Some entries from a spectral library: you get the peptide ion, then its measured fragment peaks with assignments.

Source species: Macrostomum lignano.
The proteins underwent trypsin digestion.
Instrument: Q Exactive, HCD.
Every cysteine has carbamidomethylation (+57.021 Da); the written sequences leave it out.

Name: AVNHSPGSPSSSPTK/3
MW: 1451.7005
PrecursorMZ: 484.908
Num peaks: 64
110.072 21 imm. H
129.103 20 y1-H2O
130.087 15 y1-NH3
139.087 4
143.118 53 a2
147.113 23 y1
157.097 21 internal-SP-CO
167.082 5 internal-SP-H2O
171.113 23 b2
172.108 4
185.092 20 internal-SP
185.129 4
199.108 10 internal-PT
209.804 29
224.115 5 internal-NH-CO
225.098 11 internal-HS
230.151 6 y2-H2O
235.083 10
242.114 6 internal-SPG
248.161 7 y2
252.109 35 internal-NH
254.114 6
316.151 4
321.132 6 internal-NHS-H2O
322.115 7
327.203 10 y3-H2O
339.142 24 internal-NHS
341.146 7
343.180 6 y7-H2O^2+
345.214 65 y3
352.185 87 y7^2+
353.170 4
359.157 7 internal-SPSS
361.682 5
366.676 6 b8-H2O^2+
375.681 5 b8^2+
394.220 15 a4
401.204 11
408.199 5
422.216 18 b4
432.245 18 y4
438.209 5 internal-VNHS
448.195 4
464.225 8 y10-NH3^2+
481.252 9 a5
491.237 7 b5-H2O
492.223 5 b5-NH3
493.216 7
509.247 64 b5
519.278 35 y5
562.240 6
564.252 4
588.299 11
606.310 100
616.295 14
651.285 5
663.321 21 b7
685.355 11 y7-H2O
703.364 68 y7
714.331 6
732.344 26 b8-H2O
750.354 16 b8
847.413 4 b9
944.472 7 y10
Reliability: 99%